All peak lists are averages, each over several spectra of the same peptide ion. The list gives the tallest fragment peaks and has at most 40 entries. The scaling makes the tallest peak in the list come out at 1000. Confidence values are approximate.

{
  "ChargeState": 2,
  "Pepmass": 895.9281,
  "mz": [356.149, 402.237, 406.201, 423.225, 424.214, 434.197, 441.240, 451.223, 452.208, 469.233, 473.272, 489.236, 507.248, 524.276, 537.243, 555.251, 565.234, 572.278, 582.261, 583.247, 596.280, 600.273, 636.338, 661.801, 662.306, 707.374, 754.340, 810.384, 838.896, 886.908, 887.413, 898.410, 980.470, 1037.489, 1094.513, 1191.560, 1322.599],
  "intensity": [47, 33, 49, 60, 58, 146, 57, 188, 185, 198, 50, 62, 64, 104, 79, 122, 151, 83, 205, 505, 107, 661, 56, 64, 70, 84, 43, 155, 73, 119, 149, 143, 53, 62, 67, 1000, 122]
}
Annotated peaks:
  402.237 y3+
  473.272 y4+
  636.338 y5+
  707.374 y6+
  980.470 y9+
  1037.489 y10+
  1094.513 y11+
  1191.560 y12+
  596.280 y12++
  1322.599 y13+
  661.801 y13++
  810.384 y16++
  838.896 y17++
  356.149 b4+
  469.233 b5+
  600.273 b6+
  754.340 b8+
  451.223 b5-H2O+
  452.208 b5-NH3+
  582.261 b6-H2O+
  583.247 b6-NH3+
  441.240 a5+
  572.278 a6+
  886.908 p-H2O++
  887.413 p-NH3++
  662.306 y13++ isotope
Possible sequences:
1. NGPSLMPGGSADAYANIR (0.99)
Chemical formula: C75H119N23O26S; Bond coverage: 12 of 17; Stretches of unproven order: P3-S4, S10-D12, N16-R18

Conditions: The sample was sourced from Zea mays. The technique used to fragment the peptides was CID.